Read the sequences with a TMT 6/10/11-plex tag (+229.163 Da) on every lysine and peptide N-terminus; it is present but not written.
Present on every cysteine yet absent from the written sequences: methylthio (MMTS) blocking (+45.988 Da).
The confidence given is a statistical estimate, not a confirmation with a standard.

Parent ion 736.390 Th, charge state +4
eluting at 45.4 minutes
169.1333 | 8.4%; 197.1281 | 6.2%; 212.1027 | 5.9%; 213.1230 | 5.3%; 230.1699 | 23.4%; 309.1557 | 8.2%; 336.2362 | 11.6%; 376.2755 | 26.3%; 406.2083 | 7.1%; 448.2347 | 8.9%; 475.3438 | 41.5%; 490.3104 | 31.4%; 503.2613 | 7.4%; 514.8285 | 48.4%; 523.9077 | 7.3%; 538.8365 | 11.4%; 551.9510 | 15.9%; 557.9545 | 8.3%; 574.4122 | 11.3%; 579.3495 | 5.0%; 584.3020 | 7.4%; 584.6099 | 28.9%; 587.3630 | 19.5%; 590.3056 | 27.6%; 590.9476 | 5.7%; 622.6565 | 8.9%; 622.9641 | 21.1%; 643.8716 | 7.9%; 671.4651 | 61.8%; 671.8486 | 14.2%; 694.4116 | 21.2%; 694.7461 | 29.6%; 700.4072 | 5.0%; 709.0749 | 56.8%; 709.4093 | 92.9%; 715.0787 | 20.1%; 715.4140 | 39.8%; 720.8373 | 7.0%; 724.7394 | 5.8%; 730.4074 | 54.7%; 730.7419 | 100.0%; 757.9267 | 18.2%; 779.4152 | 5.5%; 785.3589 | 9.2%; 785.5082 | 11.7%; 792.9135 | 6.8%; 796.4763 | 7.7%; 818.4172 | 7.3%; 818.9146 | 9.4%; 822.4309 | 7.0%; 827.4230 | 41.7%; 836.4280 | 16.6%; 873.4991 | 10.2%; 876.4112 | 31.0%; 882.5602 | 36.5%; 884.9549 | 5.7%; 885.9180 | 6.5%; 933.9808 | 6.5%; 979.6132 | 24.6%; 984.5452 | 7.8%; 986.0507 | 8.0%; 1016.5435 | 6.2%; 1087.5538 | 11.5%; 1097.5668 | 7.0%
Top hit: TGIRTDS[Phospho]REDEISPPPPNPVVK - favoured or T[Phospho]GIRTDSREDEISPPPPNPVVK - outside chance
Source protein: cAMP-dependent protein kinase type I-alpha regulatory subunit (Prkar1a, Q9DBC7) | Position in protein: 71-92 | Protein's organism: Mus musculus | Neutral mass: 2941.531 Da
Identified fragments, taking the likeliest candidate: 376.2755 -> y1, 475.3438 -> y2, 574.4122 -> y3, 671.4651 -> y4, 336.2362 -> y4^2+, 785.5082 -> y5, 882.5602 -> y6, 979.6132 -> y7, 490.3104 -> y7^2+, 538.8365 -> y8^2+, 587.3630 -> y9^2+, 873.4991 -> b6, 720.8373 -> b10^2+, 785.3589 -> b11^2+, 523.9077 -> b11^3+, 622.9641 -> b14^3+, 671.8486 -> b10-H3PO4^2+, 792.9135 -> b12-H3PO4^2+, 836.4280 -> b13-H3PO4^2+, 876.4112 -> b13-H2O^2+, 884.9549 -> b14-H3PO4^2+, 1087.5538 -> b18-H3PO4^2+, 309.1557 -> int(PPN), 406.2083 -> int(PPPN), 503.2613 -> int(PPPPN), 230.1699 -> whole tag

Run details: Origin (species): Mus musculus. Conditions of this sample: strain: C57BL/6J; material: quadriceps muscle; extract: TiO2 phosphopeptide enrichment (acetyl-lysine flow-through); sex: female; mixed groups: young, aged, aged + Corylin, pooled reference. The proteins underwent trypsin digestion. Note that the instrument was Orbitrap Fusion Lumos.